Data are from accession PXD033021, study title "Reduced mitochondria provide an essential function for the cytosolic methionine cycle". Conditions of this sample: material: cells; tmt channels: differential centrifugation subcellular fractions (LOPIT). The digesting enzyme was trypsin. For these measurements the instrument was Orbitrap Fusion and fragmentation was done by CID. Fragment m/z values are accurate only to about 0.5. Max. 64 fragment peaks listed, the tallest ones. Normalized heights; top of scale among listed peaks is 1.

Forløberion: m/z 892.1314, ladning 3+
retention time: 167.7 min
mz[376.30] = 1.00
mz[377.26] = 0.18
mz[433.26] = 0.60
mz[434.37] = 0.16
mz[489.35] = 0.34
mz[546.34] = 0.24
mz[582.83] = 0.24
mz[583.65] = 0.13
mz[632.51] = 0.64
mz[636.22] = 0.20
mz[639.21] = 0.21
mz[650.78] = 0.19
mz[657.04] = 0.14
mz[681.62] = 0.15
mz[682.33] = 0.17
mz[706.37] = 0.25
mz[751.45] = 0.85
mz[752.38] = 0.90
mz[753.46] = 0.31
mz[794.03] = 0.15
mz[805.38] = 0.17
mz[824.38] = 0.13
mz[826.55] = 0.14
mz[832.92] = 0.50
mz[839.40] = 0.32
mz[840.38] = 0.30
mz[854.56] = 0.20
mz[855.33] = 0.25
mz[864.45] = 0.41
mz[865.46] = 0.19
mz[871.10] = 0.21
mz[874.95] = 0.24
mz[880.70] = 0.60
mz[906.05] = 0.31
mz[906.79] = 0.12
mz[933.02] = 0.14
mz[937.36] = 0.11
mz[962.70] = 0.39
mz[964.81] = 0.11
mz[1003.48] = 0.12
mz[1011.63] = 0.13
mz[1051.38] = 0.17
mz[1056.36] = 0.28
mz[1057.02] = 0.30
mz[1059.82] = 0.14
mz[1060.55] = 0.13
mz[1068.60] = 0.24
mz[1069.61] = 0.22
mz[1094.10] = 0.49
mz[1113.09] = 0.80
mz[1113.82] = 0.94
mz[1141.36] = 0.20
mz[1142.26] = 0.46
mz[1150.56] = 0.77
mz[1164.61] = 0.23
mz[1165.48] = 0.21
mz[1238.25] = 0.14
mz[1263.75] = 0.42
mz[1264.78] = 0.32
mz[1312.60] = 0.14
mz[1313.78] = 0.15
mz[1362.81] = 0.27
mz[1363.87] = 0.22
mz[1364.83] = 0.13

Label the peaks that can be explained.
y1 = 376.30, b4 = 752.38, y4 = 751.45, b18 2+ = 1150.56, b9 2+ = 632.51, b9 = 1263.75, y5 = 864.45, b15 2+ = 962.70, y2 = 489.35, b9 isotope = 1264.78, b5 = 839.40, b14 2+ = 906.05, b4 isotope = 753.46, b10 = 1362.81, y10 2+ = 706.37, y7 = 1068.60, b8 = 1164.61, b10 isotope = 1363.87, b3 = 639.21, y5 isotope = 865.46, y1 isotope = 377.26, b10 2+ = 682.33, y9 isotope = 1313.78, y9 = 1312.60, y9 2+ = 657.04, y6 = 1011.63

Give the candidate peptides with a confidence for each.
(+229.16)-MYDISPDLVVDEGFIDM(+15.99)LK(+229.16)
Estimated confidence: almost certain

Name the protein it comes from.
Adaptor protein complex 1/2 (AP-1/2) (PAPYR_2423, A0ABQ8UQC8), residues 149 to 167.

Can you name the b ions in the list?
b3, b4, b5, b8, b9, b10, b14, b15 and b18.